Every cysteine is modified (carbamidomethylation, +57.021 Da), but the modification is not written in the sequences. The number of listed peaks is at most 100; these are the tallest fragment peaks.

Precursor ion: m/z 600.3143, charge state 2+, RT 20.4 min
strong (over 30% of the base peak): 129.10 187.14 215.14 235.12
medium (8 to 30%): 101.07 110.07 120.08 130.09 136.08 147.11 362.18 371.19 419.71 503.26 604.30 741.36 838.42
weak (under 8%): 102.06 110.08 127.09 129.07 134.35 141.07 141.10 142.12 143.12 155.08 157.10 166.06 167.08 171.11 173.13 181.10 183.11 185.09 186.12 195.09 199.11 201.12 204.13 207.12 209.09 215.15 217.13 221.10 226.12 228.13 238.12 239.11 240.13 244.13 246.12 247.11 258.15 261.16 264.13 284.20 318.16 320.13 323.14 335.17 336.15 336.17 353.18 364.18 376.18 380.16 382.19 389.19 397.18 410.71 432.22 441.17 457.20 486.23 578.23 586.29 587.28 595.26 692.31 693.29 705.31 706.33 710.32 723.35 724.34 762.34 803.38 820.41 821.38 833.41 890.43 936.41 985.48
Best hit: TIFPHTAGNNK
Reliability: 99%
Modifications: none
Precursor mass error: +3.8 ppm
Bond coverage: 8 of 10
Species: Mus musculus
Identified fragments: 147.11 is y1 +K; 261.16 is y2 +N; 432.22 is y4 +GN; 503.26 is y5 +A; 604.30 is y6 +T; 741.36 is y7 +H; 371.19 is y7++; 838.42 is y8 +P; 419.71 is y8++; 985.48 is y9 +F; 215.14 is b2 +TI; 129.10 is y1-H2O; 130.09 is y1-NH3; 244.13 is y2-NH3; 486.23 is y5-NH3; 586.29 is y6-H2O; 587.28 is y6-NH3; 723.35 is y7-H2O; 724.34 is y7-NH3; 362.18 is y7-H2O++; 820.41 is y8-H2O; 821.38 is y8-NH3; 410.71 is y8-H2O++; 187.14 is a2; 101.07 is internal AG-CO; 129.07 is internal AG; 207.12 is internal PH-CO; 221.10 is internal HT-H2O; 235.12 is internal PH; 239.11 is internal HT; 318.16 is internal PHT-H2O; 336.17 is internal PHT; 382.19 is internal FPH; 110.07 is immonium H; 120.08 is immonium F

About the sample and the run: Sampled organism(s): Mus musculus. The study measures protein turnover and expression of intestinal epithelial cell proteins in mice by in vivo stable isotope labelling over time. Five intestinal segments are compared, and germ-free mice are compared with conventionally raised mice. Recorded for this sample: fraction: SAX fraction pH 11. Proteolysis was carried out with trypsin. Fragmented using HCD.